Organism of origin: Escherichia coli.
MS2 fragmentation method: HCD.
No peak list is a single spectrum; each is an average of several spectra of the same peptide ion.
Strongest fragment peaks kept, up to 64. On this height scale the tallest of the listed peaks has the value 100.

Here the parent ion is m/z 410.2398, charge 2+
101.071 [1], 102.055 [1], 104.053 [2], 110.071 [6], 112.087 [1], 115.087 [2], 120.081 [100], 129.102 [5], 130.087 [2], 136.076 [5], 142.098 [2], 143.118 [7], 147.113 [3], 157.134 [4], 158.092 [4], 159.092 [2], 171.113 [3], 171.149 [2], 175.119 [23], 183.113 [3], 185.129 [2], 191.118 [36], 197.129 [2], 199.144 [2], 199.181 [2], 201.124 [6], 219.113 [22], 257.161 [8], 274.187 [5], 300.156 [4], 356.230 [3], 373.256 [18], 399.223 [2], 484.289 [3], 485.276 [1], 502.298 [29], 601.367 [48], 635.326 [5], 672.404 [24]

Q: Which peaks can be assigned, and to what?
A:
y1	175.119
y2	274.187
y3	373.256
y4	502.298
y5	601.367
y6	672.404
b2	219.113
y1-NH3	158.092
y2-NH3	257.161
y3-NH3	356.230
y4-H2O	484.289
y4-NH3	485.276
a2	191.118
AV-CO internal	143.118
AV internal	171.113
VV-CO internal	171.149
VV internal	199.144
AVE internal	300.156
AVEV internal	399.223
immonium E	102.055
immonium R-NH3	112.087
immonium F	120.081

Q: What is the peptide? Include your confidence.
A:
#1 FAVEVVR (prob. 99%)

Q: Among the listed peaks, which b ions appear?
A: b2.